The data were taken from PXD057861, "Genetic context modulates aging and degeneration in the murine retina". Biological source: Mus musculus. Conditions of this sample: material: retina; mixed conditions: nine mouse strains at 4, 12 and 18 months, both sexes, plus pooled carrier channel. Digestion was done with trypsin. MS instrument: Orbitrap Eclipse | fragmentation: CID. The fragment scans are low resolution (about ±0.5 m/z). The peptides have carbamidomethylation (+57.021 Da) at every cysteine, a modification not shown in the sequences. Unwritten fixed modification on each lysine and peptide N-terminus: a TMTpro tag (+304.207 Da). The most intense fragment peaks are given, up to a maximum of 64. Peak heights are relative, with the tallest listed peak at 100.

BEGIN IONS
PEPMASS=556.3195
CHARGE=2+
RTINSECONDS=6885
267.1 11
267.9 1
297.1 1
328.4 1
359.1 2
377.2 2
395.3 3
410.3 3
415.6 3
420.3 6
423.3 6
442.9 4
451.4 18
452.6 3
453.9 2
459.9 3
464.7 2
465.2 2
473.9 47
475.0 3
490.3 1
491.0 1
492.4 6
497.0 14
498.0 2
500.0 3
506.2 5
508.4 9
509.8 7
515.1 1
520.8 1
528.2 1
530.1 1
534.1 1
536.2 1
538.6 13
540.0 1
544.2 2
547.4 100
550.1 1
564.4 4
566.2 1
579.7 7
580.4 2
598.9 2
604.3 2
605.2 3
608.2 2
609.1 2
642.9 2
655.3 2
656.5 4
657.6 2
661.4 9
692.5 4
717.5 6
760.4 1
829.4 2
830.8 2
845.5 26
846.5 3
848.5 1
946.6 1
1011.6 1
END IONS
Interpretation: LDALQTF (highly likely, 95%)
Mods: only the fixed ones | Formula: C45[13C]7H83N9[15N]2O15 | Calculated monoisotopic mass: 1110.6246 Da | Precursor error: -0.1 ppm | Intensity explained: 40% | Neutral mass: 1110.624 Da | Specificity: one end was not made by the enzyme | Residues whose order the peaks leave open: L1-A3, T6-F7
Peak annotations: 267.1 = y2+ | 395.3 = y3+ | 508.4 = y4+ | 547.4 = precursor-H2O++ | 717.5 = b4+ | 845.5 = b5+ | 846.5 = b5+ isotope